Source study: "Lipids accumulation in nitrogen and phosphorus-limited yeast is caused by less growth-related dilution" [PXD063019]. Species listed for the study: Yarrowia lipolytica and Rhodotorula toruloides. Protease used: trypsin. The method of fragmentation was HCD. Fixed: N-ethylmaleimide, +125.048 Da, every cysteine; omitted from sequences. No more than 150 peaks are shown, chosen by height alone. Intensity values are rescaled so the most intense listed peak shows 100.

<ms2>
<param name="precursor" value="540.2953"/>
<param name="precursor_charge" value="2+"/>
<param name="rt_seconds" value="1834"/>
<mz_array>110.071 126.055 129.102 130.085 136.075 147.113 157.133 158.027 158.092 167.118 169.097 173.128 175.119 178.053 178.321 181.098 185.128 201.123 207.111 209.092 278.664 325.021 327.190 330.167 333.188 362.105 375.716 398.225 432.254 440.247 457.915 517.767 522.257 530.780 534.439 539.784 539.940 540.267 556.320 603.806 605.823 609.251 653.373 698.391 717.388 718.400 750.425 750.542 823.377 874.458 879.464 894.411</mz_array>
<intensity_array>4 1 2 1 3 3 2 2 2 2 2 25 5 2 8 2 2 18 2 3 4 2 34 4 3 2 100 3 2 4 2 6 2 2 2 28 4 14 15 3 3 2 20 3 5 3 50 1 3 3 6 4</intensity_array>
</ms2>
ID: SLEPPPGQVR
Certainty: 0.99
Modifications: none; Matched intensity: 66%; Bond coverage: 5 of 9; Observed mass: 1078.576 Da; Cleavage: one end was not made by the enzyme; Order not fixed by the main ion series: S1-L2, P6-V9
Labelled peaks: y1-NH3 158.092 | a2 173.128 | y1 175.119 | b2 201.123 | y5 2+ 278.664 | y6 2+ 327.190 | b3 330.167 | y7 2+ 375.716 | y5 556.320 | y6 653.373 | y7 750.425 | y8 879.464